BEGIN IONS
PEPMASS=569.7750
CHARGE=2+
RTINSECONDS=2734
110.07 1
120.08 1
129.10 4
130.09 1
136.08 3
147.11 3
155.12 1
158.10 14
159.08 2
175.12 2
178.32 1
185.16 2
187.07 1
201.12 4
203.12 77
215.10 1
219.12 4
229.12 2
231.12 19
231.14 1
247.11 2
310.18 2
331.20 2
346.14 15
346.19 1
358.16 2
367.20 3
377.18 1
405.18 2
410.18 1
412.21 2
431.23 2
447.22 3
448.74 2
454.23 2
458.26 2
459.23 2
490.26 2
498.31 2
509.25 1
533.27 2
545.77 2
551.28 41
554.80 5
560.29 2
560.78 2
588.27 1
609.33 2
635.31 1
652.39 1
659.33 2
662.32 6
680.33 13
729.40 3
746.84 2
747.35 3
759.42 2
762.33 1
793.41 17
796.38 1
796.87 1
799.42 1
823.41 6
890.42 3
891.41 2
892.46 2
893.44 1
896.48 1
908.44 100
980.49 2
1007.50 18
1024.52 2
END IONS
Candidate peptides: {"MVDLEPSGYK": 0.99}
Modifications: none
Elemental formula: C50H79N11O17S
Theoretical neutral mass: 1137.5376 Da
Error: -1.9 ppm
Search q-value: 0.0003
Observed mass: 1137.535 Da
Order taken from the database: none
Annotated peaks: 147.11 y1; 310.18 y2; 367.20 y3; 454.23 y4; 551.28 y5; 680.33 y6; 793.41 y7; 908.44 y8; 1007.50 y9; 231.12 b2; 346.14 b3; 459.23 b4; 588.27 b5; 129.10 y1-H2O; 130.09 y1-NH3; 533.27 y5-H2O; 662.32 y6-H2O; 890.42 y8-H2O; 891.41 y8-NH3; 203.12 a2; 431.23 a4; 560.78 parent-H2O++; 201.12 DL-CO internal; 215.10 VD internal; 229.12 DL internal; 358.16 DLE internal; 405.18 PSGY internal; 136.08 imm. Y

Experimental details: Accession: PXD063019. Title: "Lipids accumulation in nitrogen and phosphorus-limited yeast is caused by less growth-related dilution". The study covers Yarrowia lipolytica and Rhodotorula toruloides. Experimental condition: strain: IFO0880; material: cells; method: label-free data-dependent acquisition, Orbitrap Fusion Lumos. Protease: trypsin. Spectra were acquired by HCD fragmentation.